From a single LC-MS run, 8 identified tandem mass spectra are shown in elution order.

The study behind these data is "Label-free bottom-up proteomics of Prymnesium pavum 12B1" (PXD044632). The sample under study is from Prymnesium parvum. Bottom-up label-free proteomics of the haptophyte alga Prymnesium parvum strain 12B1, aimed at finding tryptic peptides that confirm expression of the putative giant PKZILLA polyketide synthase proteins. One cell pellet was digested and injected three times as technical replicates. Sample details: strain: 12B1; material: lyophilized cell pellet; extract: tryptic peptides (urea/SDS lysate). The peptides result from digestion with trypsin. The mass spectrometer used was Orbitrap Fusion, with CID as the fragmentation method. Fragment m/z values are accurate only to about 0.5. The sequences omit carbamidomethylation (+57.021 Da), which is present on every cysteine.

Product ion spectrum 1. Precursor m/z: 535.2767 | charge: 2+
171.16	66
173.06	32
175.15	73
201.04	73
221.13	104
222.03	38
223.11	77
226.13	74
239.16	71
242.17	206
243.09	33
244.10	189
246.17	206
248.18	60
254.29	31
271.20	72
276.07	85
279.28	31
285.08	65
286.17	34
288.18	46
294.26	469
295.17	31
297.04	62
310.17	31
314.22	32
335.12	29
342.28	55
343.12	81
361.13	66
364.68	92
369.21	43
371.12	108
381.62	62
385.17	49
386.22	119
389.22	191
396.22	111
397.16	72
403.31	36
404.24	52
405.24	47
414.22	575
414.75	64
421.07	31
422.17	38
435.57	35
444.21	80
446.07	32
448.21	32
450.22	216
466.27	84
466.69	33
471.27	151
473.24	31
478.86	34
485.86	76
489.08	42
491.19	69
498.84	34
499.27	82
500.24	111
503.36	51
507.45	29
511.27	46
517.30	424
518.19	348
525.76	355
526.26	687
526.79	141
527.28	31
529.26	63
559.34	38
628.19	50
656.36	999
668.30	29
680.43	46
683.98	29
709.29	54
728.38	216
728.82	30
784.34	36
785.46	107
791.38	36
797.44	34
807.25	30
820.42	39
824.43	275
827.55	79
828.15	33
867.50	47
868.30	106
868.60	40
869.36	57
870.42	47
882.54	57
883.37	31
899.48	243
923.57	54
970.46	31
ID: VANEPPTDVK
Assignment confidence: confident, 99%
PTMs: none
Formula: C46H76N12O17
Share of listed intensity explained: 38%
Source protein: IPT/TIG domain-containing protein (AB1Y20_017818, A0AB34JN64)
Protein positions: 3893-3902
Neutral mass: 1068.539 Da
Order not fixed by the main ion series: P6-T7
Fragment assignments: 246.17 = y2+; 361.13 = y3+; 559.34 = y5+; 656.36 = y6+; 785.46 = y7+; 899.48 = y8+; 450.22 = y8++; 970.46 = y9+; 171.16 = b2+; 414.22 = b4+; 511.27 = b5+; 709.29 = b7+; 824.43 = b8+; 923.57 = b9+; 343.12 = y3-H2O+; 396.22 = b4-H2O+; 386.22 = a4+; 526.26 = precursor-H2O++

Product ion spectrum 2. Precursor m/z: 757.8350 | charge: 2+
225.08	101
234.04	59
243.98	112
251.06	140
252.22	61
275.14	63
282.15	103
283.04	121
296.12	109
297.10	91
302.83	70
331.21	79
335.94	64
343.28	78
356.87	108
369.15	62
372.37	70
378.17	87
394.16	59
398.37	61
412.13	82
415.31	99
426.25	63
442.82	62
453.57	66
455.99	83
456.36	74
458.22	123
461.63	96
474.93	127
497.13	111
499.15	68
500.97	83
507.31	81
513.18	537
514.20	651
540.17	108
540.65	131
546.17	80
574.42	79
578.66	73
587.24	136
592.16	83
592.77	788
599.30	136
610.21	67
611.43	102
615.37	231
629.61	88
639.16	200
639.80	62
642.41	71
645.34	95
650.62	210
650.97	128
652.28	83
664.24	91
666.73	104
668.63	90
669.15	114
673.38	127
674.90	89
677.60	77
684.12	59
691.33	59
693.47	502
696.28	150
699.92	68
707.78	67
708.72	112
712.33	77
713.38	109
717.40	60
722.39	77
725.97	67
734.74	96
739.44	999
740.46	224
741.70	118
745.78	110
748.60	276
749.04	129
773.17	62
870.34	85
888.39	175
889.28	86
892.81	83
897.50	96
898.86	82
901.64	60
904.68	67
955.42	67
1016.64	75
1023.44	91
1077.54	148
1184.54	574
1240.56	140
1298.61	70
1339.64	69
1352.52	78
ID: SDGAPAGANEPSDAAGK
Assignment confidence: probable, 90%
PTMs: none
Formula: C60H95N19O27
Share of listed intensity explained: 18%
Source protein: non-specific serine/threonine protein kinase (AB1Y20_001499, A0AB34K9Q5)
Protein positions: 780-796
Neutral mass: 1513.655 Da
Order not fixed by the main ion series: S1-A4, P5-A6, G7-A8, N9-E10, P11-A14, A15-K17
Fragment assignments: 275.14 = y3+; 645.34 = y7+; 888.39 = y9+; 1016.64 = y11+; 1184.54 = y13+; 592.77 = y13++; 331.21 = b4+; 499.15 = b6+; 870.34 = b10+; 1240.56 = b14+; 749.04 = precursor-H2O++; 889.28 = y9+ isotope

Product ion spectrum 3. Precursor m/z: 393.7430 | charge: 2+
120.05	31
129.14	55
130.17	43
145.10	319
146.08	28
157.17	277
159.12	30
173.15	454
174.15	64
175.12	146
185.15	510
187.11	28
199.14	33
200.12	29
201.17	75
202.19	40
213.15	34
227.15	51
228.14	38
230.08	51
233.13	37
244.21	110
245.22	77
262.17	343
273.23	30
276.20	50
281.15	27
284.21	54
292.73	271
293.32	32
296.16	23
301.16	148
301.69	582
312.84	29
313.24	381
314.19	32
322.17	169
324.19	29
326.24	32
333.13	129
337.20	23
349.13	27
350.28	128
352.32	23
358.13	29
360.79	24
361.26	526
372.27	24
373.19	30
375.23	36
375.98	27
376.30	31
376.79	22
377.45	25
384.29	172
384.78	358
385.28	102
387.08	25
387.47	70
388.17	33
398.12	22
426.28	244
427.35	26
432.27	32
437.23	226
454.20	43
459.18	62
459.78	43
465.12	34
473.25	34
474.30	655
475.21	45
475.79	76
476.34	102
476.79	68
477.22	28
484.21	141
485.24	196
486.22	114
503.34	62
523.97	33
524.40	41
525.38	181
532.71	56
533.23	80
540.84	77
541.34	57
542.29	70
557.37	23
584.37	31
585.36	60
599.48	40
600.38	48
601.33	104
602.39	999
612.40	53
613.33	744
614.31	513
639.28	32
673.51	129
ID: LAQLVSR
Assignment confidence: confident, 98%
PTMs: none
Formula: C34H63N11O10
Share of listed intensity explained: 48%
Neutral mass: 785.471 Da
Order not fixed by the main ion series: none
Fragment assignments: 175.12 = y1+; 262.17 = y2+; 361.26 = y3+; 474.30 = y4+; 602.39 = y5+; 301.69 = y5++; 673.51 = y6+; 185.15 = b2+; 313.24 = b3+; 426.28 = b4+; 525.38 = b5+; 612.40 = b6+; 244.21 = y2-H2O+; 585.36 = y5-NH3+; 292.73 = y5-H2O++; 296.16 = b3-NH3+; 157.17 = a2+ or y1-H2O+; 384.78 = precursor-H2O++; 427.35 = b4+ isotope; 475.21 = y4+ isotope

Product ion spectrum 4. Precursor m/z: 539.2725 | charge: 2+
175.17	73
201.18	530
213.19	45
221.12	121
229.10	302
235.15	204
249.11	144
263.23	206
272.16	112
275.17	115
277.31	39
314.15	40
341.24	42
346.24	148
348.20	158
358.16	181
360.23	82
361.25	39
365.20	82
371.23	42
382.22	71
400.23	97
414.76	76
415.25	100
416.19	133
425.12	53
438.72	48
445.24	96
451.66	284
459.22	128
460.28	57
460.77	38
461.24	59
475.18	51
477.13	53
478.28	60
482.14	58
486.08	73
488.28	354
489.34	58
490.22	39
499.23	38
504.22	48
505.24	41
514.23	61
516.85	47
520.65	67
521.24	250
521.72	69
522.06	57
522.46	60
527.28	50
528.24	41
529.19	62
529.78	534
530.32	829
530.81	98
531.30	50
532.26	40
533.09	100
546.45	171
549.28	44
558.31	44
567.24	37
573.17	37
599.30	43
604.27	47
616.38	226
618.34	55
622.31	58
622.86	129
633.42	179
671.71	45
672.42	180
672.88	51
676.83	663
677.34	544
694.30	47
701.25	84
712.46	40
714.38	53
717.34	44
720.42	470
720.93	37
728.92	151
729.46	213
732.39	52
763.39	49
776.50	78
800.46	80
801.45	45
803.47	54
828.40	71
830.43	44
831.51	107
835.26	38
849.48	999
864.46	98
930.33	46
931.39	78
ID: DIESSSLAQK
Assignment confidence: confident, 99%
PTMs: none
Formula: C44H76N12O19
Share of listed intensity explained: 37%
Source protein: Glyceraldehyde-3-phosphate dehydrogenase (AB1Y20_003222, A0AB34JCT4)
Protein positions: 440-449
Neutral mass: 1076.530 Da
Order not fixed by the main ion series: D1-I2
Fragment assignments: 275.17 = y2+; 346.24 = y3+; 459.22 = y4+; 546.45 = y5+; 633.42 = y6+; 720.42 = y7+; 849.48 = y8+; 229.10 = b2+; 358.16 = b3+; 445.24 = b4+; 532.26 = b5+; 732.39 = b7+; 803.47 = b8+; 931.39 = b9+; 616.38 = y6-NH3+; 514.23 = b5-H2O+; 714.38 = b7-H2O+; 201.18 = a2+; 530.32 = precursor-H2O++

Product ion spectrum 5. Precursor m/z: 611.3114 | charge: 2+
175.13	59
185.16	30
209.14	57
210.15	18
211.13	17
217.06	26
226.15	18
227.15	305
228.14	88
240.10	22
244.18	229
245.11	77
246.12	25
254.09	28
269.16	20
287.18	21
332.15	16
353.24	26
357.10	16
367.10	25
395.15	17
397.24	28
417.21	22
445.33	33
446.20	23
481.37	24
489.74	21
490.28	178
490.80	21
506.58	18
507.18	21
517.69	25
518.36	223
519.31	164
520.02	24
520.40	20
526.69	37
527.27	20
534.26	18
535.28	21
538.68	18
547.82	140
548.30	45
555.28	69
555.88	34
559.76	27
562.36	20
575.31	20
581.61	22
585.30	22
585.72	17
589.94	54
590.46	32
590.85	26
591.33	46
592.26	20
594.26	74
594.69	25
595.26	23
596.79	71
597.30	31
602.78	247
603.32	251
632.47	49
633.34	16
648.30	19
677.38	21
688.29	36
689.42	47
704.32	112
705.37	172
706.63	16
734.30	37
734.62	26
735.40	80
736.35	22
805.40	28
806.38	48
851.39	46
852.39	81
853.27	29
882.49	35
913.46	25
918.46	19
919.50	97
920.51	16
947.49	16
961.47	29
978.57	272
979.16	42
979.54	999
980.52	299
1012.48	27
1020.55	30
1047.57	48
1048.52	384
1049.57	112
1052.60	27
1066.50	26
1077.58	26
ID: SRPFSETLER
Assignment confidence: confident, 99%
PTMs: none
Formula: C52H84N16O18
Share of listed intensity explained: 20%
Source protein: F-ATPase gamma subunit (AB1Y20_023323, A0AB34JGA5)
Protein positions: 106-115
Neutral mass: 1220.608 Da
Order not fixed by the main ion series: S1-R2, P3-S5
Fragment assignments: 175.13 = y1+; 417.21 = y3+; 518.36 = y4+; 978.57 = y8+; 244.18 = b2+; 575.31 = b5+; 704.32 = b6+; 805.40 = b7+; 918.46 = b8+; 1047.57 = b9+; 287.18 = y2-NH3+; 961.47 = y8-NH3+; 227.15 = b2-NH3+

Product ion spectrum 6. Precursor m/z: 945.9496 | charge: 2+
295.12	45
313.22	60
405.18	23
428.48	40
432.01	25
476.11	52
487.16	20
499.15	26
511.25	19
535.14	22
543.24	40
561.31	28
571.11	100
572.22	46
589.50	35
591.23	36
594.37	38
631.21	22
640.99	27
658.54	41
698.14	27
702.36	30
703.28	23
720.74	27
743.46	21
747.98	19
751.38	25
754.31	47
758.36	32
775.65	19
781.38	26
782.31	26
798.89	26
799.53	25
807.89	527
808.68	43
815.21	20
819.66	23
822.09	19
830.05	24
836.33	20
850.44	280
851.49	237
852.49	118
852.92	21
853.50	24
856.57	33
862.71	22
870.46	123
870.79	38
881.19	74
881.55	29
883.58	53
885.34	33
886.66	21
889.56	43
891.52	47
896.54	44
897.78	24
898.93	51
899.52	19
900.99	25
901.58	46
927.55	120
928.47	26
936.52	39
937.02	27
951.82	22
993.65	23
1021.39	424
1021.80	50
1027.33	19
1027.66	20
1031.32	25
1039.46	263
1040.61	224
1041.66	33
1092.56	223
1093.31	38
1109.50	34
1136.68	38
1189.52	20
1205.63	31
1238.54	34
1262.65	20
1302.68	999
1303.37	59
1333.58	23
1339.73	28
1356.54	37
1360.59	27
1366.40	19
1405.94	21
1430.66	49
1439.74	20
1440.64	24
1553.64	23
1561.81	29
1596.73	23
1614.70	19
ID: YLPSQPIAPAASCSGDTR
Assignment confidence: confident, 99%
PTMs: only the fixed ones
Formula: C80H127N23O28S
Share of listed intensity explained: 43%
Source protein: ABC transporter domain-containing protein (AB1Y20_000011, A0AB34K776)
Protein positions: 87-104
Neutral mass: 1889.885 Da
Order not fixed by the main ion series: Y1-L2, P3-S4, P9-A11, S12-C13, S14-R18
Fragment assignments: 535.14 = y5+; 1021.39 = y10+; 1092.56 = y11+; 1205.63 = y12+; 1302.68 = y13+; 1430.66 = y14+; 807.89 = y16++; 589.50 = b5+; 799.53 = b7+; 870.46 = b8+; 1109.50 = b11+; 1356.54 = b13+; 836.33 = y8-NH3+; 1596.73 = y16-H2O+; 571.11 = b5-H2O+; 781.38 = b7-H2O+; 1339.73 = b13-NH3+; 561.31 = a5+

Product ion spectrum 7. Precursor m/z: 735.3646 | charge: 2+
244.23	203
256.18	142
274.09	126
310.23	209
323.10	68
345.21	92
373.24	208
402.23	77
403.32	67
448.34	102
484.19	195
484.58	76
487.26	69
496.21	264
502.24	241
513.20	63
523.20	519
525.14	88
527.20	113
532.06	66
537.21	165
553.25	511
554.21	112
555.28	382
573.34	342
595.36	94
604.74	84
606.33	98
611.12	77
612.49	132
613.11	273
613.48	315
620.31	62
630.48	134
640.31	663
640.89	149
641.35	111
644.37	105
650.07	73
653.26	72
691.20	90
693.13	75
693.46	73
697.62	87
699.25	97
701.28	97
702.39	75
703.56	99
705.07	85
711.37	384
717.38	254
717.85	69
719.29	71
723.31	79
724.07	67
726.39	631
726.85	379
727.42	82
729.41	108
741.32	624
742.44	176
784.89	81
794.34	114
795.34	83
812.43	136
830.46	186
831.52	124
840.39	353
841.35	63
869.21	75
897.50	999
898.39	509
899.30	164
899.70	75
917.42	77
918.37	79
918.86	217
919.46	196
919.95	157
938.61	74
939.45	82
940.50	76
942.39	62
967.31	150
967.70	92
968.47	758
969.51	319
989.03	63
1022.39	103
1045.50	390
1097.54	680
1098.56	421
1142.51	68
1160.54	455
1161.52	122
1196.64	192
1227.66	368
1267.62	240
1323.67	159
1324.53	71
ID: TTAVEAGVTSGWYK
Assignment confidence: confident, 99%
PTMs: none
Formula: C66H100N16O22
Share of listed intensity explained: 59%
Source protein: Transketolase (AB1Y20_001619, A0AB34K965)
Protein positions: 647-660
Neutral mass: 1468.715 Da
Order not fixed by the main ion series: none
Fragment assignments: 310.23 = y2+; 496.21 = y3+; 553.25 = y4+; 640.31 = y5+; 741.32 = y6+; 840.39 = y7+; 897.50 = y8+; 968.47 = y9+; 1097.54 = y10+; 1196.64 = y11+; 1267.62 = y12+; 274.09 = b3+; 373.24 = b4+; 502.24 = b5+; 573.34 = b6+; 729.41 = b8+; 830.46 = b9+; 917.42 = b10+; 1160.54 = b12+; 1323.67 = b13+; 723.31 = y6-H2O+; 256.18 = b3-H2O+; 484.19 = b5-H2O+; 555.28 = b6-H2O+; 711.37 = b8-H2O+; 812.43 = b9-H2O+; 1142.51 = b12-H2O+; 345.21 = a4+; 726.39 = precursor-H2O++; 554.21 = y4+ isotope; 742.44 = y6+ isotope; 831.52 = b9+ isotope; 841.35 = y7+ isotope; 898.39 = y8+ isotope; 969.51 = y9+ isotope; 1098.56 = y10+ isotope; 1161.52 = b12+ isotope; 1324.53 = b13+ isotope

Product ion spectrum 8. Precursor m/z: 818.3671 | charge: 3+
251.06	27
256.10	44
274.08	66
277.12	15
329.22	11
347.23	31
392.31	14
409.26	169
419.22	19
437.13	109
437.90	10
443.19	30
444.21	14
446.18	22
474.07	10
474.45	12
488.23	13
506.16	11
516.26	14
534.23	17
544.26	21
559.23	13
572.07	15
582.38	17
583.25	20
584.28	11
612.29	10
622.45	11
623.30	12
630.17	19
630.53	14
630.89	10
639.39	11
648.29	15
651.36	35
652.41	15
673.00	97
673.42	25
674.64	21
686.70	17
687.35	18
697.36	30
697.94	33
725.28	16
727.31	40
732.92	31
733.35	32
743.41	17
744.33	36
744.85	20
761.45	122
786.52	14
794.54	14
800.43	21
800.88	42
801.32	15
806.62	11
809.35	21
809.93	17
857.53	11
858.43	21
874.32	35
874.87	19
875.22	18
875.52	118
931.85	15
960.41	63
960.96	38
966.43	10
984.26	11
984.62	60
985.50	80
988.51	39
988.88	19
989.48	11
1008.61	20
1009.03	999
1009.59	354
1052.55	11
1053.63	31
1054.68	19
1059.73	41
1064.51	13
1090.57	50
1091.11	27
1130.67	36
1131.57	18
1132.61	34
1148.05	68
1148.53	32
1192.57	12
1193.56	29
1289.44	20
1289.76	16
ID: ASDYPGDFIDETGNERPDWLR
Assignment confidence: confident, 99%
PTMs: none
Formula: C107H153N29O38
Share of listed intensity explained: 47%
Source protein: Pyruvate phosphate dikinase AMP/ATP-binding domain-containing protein (AB1Y20_016563, A0AB34IA73)
Protein positions: 462-482
Neutral mass: 2452.079 Da
Order not fixed by the main ion series: A1-S2, G6-F8, D10-R21
Fragment assignments: 744.33 = y12++; 800.88 = y13++; 960.41 = y16++; 1009.03 = y17++; 673.00 = y17+++; 1090.57 = y18++; 1148.05 = y19++; 274.08 = b3+; 437.13 = b4+; 256.10 = b3-H2O+; 732.92 = b14-H2O++; 875.52 = b16-H2O++; 409.26 = a4+ or y10-H2O+++